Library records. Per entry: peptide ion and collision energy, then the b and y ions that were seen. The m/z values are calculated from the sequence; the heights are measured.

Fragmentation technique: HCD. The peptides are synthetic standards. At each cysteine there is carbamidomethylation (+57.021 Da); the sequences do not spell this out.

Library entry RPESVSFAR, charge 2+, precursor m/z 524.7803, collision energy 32
[175.119, 100%][y1] [246.156, 5%][y2] [254.161, 21%][b2]
[328.672, 4%][b6^2] [383.204, 20%][b3] [402.206, 4%][b7^2]
[437.725, 5%][b8^2] [446.730, 31%][y8^2] [470.236, 5%][b4]
[480.257, 8%][y4] [569.304, 14%][b5] [579.325, 6%][y5]
[656.336, 28%][b6] [666.357, 37%][y6] [795.400, 20%][y7]
[803.405, 46%][b7] [874.442, 40%][b8] [892.452, 88%][y8]

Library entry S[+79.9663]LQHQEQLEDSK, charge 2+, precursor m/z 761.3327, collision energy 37
[147.113, 32%][y1] [234.145, 100%][y2] [281.090, 2%][b2]
[349.172, 37%][y3] [409.148, 2%][b3] [478.214, 21%][y4]
[546.207, 3%][b4] [557.262, 19%][y9^2] [591.298, 17%][y5]
[674.266, 2%][b5] [719.357, 9%][y6] [803.308, 3%][b6]
[848.400, 18%][y7] [931.367, 4%][b7] [976.458, 15%][y8]
[1044.451, 1%][b8] [1113.517, 24%][y9]

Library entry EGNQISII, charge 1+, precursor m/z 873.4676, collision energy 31
[301.114, 34%][b3] [429.173, 100%][b4] [542.257, 36%][b5]
[629.289, 20%][b6] [742.373, 10%][b7]

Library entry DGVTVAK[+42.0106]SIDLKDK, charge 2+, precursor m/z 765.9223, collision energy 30
[147.113, 5%][y1] [173.056, 3%][b2] [262.140, 12%][y2]
[272.124, 21%][b3] [373.172, 24%][b4] [390.235, 12%][y3]
[472.240, 7%][b5] [494.787, 3%][y8^2] [503.319, 18%][y4]
[530.306, 12%][y9^2] [543.277, 6%][b6] [579.840, 15%][y10^2]
[618.346, 17%][y5] [630.364, 43%][y11^2] [679.898, 5%][y12^2]
[708.409, 9%][y13^2] [713.383, 6%][b7] [731.430, 9%][y6]
[818.462, 45%][y7] [913.499, 6%][b9] [988.567, 38%][y8]
[1028.526, 2%][b10] [1059.604, 100%][y9] [1158.673, 31%][y10]
[1259.721, 33%][y11] [1384.732, 2%][b13]

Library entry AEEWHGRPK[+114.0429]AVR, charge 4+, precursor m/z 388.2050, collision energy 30
[175.119, 8%][y1] [201.087, 5%][b2] [342.711, 3%][y5^2]
[345.224, 2%][y3] [345.537, 43%][y8^3] [407.564, 15%][y9^3]
[420.762, 8%][y6^2] [449.272, 100%][y7^2] [450.578, 4%][y10^3]
[493.592, 9%][y11^3] [517.802, 85%][y8^2] [610.842, 32%][y9^2]
[675.363, 5%][y10^2] [684.415, 11%][y5]

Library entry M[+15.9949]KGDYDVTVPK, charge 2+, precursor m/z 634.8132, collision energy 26
[147.113, 4%][y1] [244.166, 100%][y2] [276.138, 16%][b2]
[333.159, 2%][b3] [343.234, 5%][y3] [444.282, 4%][y4]
[448.186, 4%][b4] [463.700, 3%][b8^2] [543.350, 8%][y5]
[561.295, 3%][y10^2] [611.249, 2%][b5] [658.377, 3%][y6]
[726.276, 7%][b6] [821.440, 5%][y7] [825.345, 7%][b7]
[926.392, 8%][b8] [936.467, 4%][y8] [993.489, 33%][y9]
[1025.461, 44%][b9] [1121.584, 3%][y10]

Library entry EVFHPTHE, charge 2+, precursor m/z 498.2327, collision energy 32
[148.060, 10%][y1] [229.118, 18%][b2] [285.119, 43%][y2]
[310.643, 19%][y5^2] [376.187, 2%][b3] [384.177, 15%][y6^2]
[386.167, 18%][y3] [424.706, 11%][b7^2] [433.711, 5%][y7^2]
[483.220, 100%][y4] [513.246, 6%][b4] [620.279, 15%][y5]
[711.346, 5%][b6] [767.347, 19%][y6] [866.416, 3%][y7]

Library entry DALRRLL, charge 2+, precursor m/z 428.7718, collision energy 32
[132.102, 7%][y1] [187.071, 11%][b2] [245.186, 2%][y2]
[279.198, 2%][y4^2] [300.155, 1%][b3] [306.682, 12%][b5^2]
[335.740, 3%][y5^2] [363.224, 2%][b6^2] [371.258, 100%][y6^2]
[401.287, 8%][y3] [456.257, 2%][b4]

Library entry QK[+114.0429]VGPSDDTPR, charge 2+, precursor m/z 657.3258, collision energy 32
[175.119, 2%][y1] [272.172, 6%][y2] [371.204, 9%][b2]
[373.219, 19%][y3] [470.272, 12%][b3] [488.246, 12%][y4]
[603.273, 4%][y5] [690.305, 4%][y6] [787.358, 29%][y7]
[844.380, 100%][y8] [943.448, 76%][y9]

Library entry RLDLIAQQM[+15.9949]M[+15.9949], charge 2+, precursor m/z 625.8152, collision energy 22
[166.053, 33%][y1] [313.089, 42%][y2] [441.147, 29%][y3]
[469.775, 8%][b8^2] [498.303, 17%][b4] [543.292, 21%][b9^2]
[569.206, 25%][y4] [611.388, 100%][b5] [640.243, 62%][y5]
[682.425, 50%][b6] [753.327, 8%][y6] [810.483, 50%][b7]
[938.542, 38%][b8] [1085.577, 25%][b9]